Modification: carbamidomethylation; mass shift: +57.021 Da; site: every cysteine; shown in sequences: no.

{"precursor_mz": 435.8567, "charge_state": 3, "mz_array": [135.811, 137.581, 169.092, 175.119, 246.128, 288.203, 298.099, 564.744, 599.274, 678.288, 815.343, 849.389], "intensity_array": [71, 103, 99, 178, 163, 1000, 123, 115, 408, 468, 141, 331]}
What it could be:
#1 LTEM[Oxidation]HCDDIR (probable, 90%)
Modified residues: oxidation on M4; Chemical formula: C51H84N16O20S2; Precursor error: -0.5 ppm; Share of listed intensity explained: 60%; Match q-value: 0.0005; Taxon: Trichoplusia ni
What each peak is: [(175.12, "y1"), (288.20, "y2"), (298.10, "int(HC)"), (678.29, "y5"), (815.34, "y6")]

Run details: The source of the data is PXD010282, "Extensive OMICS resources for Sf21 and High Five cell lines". Organisms in this study: Spodoptera frugiperda and Trichoplusia ni. Conditions of this sample: strain: High Five; material: cells; extract: tryptic peptides, high pH reversed-phase prefractionated; method: MaxQuant Andromeda peak list, HCD FTMS. Enzyme: trypsin. Fragment m/z values are singly charged equivalents where a charge could be assigned, and as recorded otherwise.